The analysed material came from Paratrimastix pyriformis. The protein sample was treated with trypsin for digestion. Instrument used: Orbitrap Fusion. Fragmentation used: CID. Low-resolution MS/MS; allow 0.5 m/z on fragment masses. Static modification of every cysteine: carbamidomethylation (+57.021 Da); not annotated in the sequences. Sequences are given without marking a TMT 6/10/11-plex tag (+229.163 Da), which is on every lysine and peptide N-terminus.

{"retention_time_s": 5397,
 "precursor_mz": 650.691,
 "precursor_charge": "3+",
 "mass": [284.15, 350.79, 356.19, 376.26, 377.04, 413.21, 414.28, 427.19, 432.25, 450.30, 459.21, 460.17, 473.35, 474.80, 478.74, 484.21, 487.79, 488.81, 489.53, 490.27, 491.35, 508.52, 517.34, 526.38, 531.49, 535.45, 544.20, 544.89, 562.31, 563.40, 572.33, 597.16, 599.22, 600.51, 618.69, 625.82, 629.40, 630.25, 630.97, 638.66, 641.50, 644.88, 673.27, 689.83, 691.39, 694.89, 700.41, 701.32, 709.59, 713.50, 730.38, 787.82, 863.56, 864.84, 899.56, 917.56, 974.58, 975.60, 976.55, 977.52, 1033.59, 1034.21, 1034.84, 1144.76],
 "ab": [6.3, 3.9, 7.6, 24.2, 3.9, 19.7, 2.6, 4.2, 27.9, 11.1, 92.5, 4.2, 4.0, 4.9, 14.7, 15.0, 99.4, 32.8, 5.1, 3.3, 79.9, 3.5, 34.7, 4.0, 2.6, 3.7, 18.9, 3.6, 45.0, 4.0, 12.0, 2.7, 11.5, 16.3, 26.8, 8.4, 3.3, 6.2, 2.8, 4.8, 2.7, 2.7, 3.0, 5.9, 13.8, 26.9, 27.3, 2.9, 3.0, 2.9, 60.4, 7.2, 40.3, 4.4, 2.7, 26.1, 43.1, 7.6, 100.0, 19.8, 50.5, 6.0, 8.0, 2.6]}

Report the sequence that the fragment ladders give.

The precursor appears at m/z 650.691 with charge 3+; its neutral mass is 1949.051 Da.

The y series goes from the C-terminus, and its starting value is water plus a proton (19.018):
y1 376.26: +357.24 = K(+229.16)
y2 491.35: +115.09 = D
y3 562.31: +70.96 = A
y4 691.39: +129.08 = E
y6 917.56: +226.17 = a gap that could be E + P, or L/I + L/I
y7 974.58: +57.02 = G
From the end of the y ladder to the whole peptide (MH+): 975.48 = unidentified residues

b series, read from the N-terminus, beginning at a proton (1.007):
b ion 572.33: +571.32 = a gap that could be R + W, after taking off the terminal +229.16
b ion 700.41: +128.08 = Q
b ion 863.56: +163.15 = Y
b ion 976.55: +112.99 = L/I
b ion 1033.59: +57.04 = G

Partial sequence: [571.32 Da]QYLG[226.17 Da]EADK. Read L as L or I.

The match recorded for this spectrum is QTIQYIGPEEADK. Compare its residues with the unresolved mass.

571.32 = (tmt)-QTI (calculated 571.353)
226.17 = PE (calculated 226.095)
Peptide mass: 1949.051 Da (calculated).

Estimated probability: 99%
Assigned peaks: b6 at 976.55, y7^2+ at 487.79, y6^2+ or b2 at 459.21, y2 at 491.35, b11^2+ at 730.38, b7 at 1033.59, y3 at 562.31, y7 at 974.58, b5 at 863.56, b7^2+ at 517.34, b5^2+ at 432.25, b4 at 700.41, b10^2+ at 694.89, y6 at 917.56, y1 at 376.26, b6 isotope at 977.52, y8^2+ at 544.20, y7-H2O^2+ at 478.74, y4 at 691.39, b3 at 572.33, y6-H2O^2+ at 450.30, y9^2+ at 625.82, y7 isotope at 975.60, y10^2+ at 689.83, y3 isotope at 563.40, y2-H2O at 473.35, b4 isotope at 701.32